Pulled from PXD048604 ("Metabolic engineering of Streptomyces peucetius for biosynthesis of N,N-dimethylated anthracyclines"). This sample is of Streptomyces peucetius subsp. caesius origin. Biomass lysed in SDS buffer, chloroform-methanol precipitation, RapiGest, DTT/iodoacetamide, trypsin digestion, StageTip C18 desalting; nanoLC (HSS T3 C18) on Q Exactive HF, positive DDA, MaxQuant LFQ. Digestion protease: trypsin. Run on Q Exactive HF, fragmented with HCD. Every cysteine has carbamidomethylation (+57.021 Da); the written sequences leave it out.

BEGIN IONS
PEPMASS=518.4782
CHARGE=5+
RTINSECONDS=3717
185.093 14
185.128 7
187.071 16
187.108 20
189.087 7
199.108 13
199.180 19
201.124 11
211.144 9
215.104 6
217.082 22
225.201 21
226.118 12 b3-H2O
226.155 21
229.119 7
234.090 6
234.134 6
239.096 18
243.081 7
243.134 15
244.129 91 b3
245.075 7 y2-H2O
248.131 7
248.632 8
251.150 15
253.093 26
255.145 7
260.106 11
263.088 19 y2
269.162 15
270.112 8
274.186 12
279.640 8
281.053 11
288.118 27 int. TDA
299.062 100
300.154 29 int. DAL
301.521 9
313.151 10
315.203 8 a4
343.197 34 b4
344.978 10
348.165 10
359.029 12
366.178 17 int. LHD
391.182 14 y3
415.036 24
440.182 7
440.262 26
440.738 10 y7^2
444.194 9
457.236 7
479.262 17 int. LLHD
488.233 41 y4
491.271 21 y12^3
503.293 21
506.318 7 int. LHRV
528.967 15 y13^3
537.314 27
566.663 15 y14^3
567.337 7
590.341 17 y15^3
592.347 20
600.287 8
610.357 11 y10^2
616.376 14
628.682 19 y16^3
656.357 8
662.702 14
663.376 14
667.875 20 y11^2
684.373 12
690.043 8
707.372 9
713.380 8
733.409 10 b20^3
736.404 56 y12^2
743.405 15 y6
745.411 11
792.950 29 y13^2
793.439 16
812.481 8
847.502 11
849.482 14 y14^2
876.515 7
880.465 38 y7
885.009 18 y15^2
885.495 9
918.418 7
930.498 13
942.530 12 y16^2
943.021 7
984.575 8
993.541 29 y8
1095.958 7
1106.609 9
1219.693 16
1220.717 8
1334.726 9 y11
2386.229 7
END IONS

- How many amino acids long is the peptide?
  Residue count: 23.

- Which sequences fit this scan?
  SGVVCTTDALLHDLLLHRVPKDE 0.99

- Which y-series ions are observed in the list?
  y2, y3, y4, y6, y7, y8, y10, y11, y12, y13, y14, y15 and y16.

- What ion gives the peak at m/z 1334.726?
  That peak, m/z 1334.726, is y11: the last 11 residues (DLLLHRVPKDE), charge 1+.

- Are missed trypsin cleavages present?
  Yes; the enzyme missed 2, after R18 and K21.